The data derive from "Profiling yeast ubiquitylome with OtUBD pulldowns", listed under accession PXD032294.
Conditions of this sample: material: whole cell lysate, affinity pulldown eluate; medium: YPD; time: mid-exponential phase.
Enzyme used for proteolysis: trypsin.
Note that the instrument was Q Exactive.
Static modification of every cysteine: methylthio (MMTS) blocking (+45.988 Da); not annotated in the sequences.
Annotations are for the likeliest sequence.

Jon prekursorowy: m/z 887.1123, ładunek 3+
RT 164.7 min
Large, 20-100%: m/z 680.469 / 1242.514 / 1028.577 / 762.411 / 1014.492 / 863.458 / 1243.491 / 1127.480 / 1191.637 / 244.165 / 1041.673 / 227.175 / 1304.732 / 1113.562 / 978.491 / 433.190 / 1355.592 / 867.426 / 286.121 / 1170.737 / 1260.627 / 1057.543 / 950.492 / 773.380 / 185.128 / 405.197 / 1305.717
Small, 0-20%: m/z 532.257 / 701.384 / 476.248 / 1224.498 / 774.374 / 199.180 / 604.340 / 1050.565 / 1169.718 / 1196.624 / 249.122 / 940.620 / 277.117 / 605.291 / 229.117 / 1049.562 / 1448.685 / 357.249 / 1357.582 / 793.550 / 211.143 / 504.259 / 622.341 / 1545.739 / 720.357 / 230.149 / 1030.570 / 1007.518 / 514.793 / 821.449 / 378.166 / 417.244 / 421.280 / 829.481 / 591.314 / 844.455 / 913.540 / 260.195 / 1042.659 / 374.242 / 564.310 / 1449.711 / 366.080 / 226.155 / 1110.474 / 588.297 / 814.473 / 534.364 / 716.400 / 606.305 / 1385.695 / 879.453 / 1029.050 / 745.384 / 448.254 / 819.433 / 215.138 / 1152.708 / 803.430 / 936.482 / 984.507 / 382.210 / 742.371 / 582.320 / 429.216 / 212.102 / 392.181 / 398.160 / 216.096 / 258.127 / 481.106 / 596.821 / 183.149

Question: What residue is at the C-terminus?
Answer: Residue: arginine (R).

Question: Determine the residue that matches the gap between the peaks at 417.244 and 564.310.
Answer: Observed 147.066, residue mass 147.068, matched to phenylalanine (F).

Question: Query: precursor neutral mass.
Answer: Taking the proton mass 1.00728 off the m/z and then multiplying by 3 gives 2658.315 Da.

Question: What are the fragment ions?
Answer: 417.244 [y(3)], 564.310 [y(4)], 762.411 [y(6)], 863.458 [y(7)], 978.491 [y(8)], 1127.480 [y(9)], 1242.514 [y(10)], 1355.592 [y(11)], 185.128 [b(2)], 476.248 [b(5)], 604.340 [b(6)], 814.473 [b(8)], 913.540 [b(9)], 1028.577 [b(10)], 514.793 [b(10)²⁺], 1191.637 [b(11)], 1304.732 [b(12)], 745.384 [y(6)-NH3], 1110.474 [y(9)-NH3], 1224.498 [y(10)-H2O], 448.254 [a(5)], 366.080 [internal CDT], 378.166 [internal VDY], 392.181 [internal DYL], 481.106 [internal DCDT], 588.297 [internal PLVDY], 701.384 [internal PLVDYL]

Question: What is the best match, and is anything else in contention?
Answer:
* LAAGYKPLVDYLIDCDTPTFLER, confident, 99%

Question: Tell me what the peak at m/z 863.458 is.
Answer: You are looking at y(7) at m/z 863.458, which corresponds to the last 7 residues (TPTFLER), charge 1+.

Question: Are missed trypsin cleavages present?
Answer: No site was missed.

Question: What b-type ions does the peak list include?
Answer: b2, b5, b6, b8, b9, b10, b11 and b12.